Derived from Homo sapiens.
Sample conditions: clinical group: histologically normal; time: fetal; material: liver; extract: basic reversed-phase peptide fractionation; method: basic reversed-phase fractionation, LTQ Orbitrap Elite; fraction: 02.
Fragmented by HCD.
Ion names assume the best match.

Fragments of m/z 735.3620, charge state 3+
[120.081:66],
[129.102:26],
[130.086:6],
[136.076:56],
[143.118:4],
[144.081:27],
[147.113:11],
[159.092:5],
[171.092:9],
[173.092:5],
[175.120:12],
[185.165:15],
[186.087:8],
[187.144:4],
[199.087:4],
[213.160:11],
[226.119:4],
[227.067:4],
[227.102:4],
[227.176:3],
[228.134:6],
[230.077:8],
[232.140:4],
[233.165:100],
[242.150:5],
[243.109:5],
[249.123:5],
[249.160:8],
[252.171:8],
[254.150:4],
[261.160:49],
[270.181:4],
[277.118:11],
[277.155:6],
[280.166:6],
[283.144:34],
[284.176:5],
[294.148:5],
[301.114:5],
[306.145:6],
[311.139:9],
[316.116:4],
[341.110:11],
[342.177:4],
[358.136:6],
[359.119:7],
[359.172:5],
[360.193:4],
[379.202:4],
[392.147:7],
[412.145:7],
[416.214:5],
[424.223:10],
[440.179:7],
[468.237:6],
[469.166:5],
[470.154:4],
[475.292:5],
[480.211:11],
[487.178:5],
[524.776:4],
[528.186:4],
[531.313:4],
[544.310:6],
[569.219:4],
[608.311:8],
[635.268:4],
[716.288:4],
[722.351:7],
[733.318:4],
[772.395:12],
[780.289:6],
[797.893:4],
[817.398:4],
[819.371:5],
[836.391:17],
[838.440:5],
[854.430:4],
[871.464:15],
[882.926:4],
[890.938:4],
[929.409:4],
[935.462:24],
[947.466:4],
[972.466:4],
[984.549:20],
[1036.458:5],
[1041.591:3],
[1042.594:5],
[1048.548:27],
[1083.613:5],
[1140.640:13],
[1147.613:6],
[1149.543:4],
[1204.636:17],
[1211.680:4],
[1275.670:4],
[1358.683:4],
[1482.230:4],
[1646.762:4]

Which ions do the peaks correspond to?
147.113: y1
294.148: y2
480.211: y4
608.311: y5
722.351: y6
836.391: y7
935.462: y8
468.237: y8^2
1048.548: y9
524.776: y9^2
1147.613: y10
1204.636: y11
1275.670: y12
817.398: y15^2
890.938: y16^2
972.466: y17^2
261.160: b2
424.223: b3
929.409: b7
129.102: y1-H2O
130.086: y1-NH3
277.118: y2-NH3
416.214: y4-CH4SO
544.310: y5-CH4SO
772.395: y7-CH4SO
819.371: y7-NH3
871.464: y8-CH4SO
984.549: y9-CH4SO
1083.613: y10-CH4SO
1140.640: y11-CH4SO
1211.680: y12-CH4SO
854.430: b15-NH3^2
882.926: b16-NH3^2
233.165: a2
185.165: int. VI-CO
186.087: int. NA
213.160: int. VI
228.134: int. AGV
230.077: int. DN
243.109: int. NAG
249.160: int. LY-CO
270.181: int. GVI
277.155: int. LY
283.144: int. YF-CO
301.114: int. DNA
311.139: int. YF
341.110: int. EDN-H2O
342.177: int. NAGV
358.136: int. DNAG
359.119: int. EDN
392.147: int. FED
440.179: int. YFE
120.081: imm(F)
136.076: imm(Y)

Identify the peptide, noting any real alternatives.
1) FLYFEDNAGVIVNNKGEM(ox)K | firm

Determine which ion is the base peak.
m/z 233.165 = a2; the first 2 residues (FL), charge 1+, minus CO.

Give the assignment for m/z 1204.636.
m/z 1204.636: y11, the last 11 residues (GVIVNNKGEMK), charge 1+.

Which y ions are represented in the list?
y1, y2, y4, y5, y6, y7, y8, y9, y10, y11, y12, y15, y16 and y17.

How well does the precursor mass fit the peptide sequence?
Taking 735.3613 as the calculated m/z, the error equals +1.0 ppm.